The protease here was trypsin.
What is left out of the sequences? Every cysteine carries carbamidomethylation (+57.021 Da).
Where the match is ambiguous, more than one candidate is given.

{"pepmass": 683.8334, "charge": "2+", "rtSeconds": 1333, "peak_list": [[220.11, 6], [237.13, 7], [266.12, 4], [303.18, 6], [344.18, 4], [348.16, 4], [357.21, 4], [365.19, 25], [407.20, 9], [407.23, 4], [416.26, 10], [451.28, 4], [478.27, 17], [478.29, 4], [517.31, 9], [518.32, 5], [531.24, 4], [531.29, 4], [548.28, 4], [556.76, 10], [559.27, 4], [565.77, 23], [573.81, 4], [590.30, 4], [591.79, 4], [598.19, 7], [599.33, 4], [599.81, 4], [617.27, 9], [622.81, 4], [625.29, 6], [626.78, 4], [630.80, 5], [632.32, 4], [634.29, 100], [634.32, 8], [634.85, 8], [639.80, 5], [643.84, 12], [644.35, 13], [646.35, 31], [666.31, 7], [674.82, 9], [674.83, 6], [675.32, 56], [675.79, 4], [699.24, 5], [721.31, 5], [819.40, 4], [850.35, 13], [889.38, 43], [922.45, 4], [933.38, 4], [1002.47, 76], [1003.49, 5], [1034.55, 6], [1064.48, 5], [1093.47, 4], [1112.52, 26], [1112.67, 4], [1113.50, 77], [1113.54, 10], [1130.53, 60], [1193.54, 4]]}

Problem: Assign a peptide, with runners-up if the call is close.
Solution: VHQLY(ph)ETIQR (confidence 99%)

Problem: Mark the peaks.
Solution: 237.13 = b2 | 266.12 = int. HQ | 303.18 = y2 | 344.18 = int. ETI | 348.16 = b3-NH3 | 365.19 = b3 | 416.26 = y3 | 478.27 = b4 | 517.31 = y4 | 556.76 = y8-H2O++ | 565.77 = y8++ | 625.29 = y9-H2O++ | 634.29 = y9++ | 634.85 = precursor-H3PO4++ | 646.35 = y5 | 674.82 = precursor-H2O++ | 675.32 = precursor-NH3++ | 721.31 = b5 | 850.35 = b6 | 889.38 = y6 | 933.38 = b7-H2O | 1002.47 = y7 | 1064.48 = b8 | 1112.52 = y8-H2O | 1113.50 = y8-NH3 | 1130.53 = y8